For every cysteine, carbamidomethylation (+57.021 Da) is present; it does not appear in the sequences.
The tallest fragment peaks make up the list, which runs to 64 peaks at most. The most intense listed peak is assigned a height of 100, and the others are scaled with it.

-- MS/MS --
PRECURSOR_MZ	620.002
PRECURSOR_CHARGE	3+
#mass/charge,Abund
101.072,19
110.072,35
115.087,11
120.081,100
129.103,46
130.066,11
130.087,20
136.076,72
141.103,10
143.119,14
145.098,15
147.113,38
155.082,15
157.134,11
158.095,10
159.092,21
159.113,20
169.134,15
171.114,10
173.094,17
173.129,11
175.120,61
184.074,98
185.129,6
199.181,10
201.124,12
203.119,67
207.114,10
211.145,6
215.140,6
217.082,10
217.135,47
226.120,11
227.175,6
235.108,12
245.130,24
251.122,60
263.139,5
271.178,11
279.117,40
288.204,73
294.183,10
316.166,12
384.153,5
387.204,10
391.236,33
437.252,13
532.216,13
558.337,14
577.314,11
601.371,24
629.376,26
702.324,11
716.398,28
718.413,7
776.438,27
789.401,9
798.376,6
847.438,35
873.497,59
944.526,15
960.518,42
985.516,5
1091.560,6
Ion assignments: 175.120 -> y1 | 558.337 -> y5 | 629.376 -> y6 | 776.438 -> y7 | 873.497 -> y8 | 437.252 -> y8^2 | 944.526 -> y9 | 532.216 -> b5 | 702.324 -> b7 | 985.516 -> b10 | 158.095 -> y1-NH3 | 184.074 -> b2-H2O | 798.376 -> b8-NH3 | 316.166 -> internal APF | 387.204 -> internal APFA | 101.072 -> imm Q | 120.081 -> imm F
Match: SNCAVIGLVAPFAALQAR
Reliability: high
Modifications: only the fixed ones | Formula: C82H136N24O23S | Monoisotopic mass: 1856.9931 Da | Share of listed intensity explained: 33% | Backbone bonds with an ion: 8 of 17 | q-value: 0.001 | Species: Neurospora crassa | Observed mass: 1856.984 Da | Specificity: one end was not made by the enzyme

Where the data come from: Sample source (organism): Neurospora crassa. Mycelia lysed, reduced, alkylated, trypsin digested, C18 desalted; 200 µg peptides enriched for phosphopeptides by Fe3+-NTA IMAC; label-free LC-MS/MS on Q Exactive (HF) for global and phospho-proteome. Conditions of this sample: strain: FGSC 2489; genotype: wild type; medium: Vogel's salts, pre-grown on 2% sucrose; treatment: D-xylose; dose: 2 mM; time: 2 minute. The sample was digested using trypsin.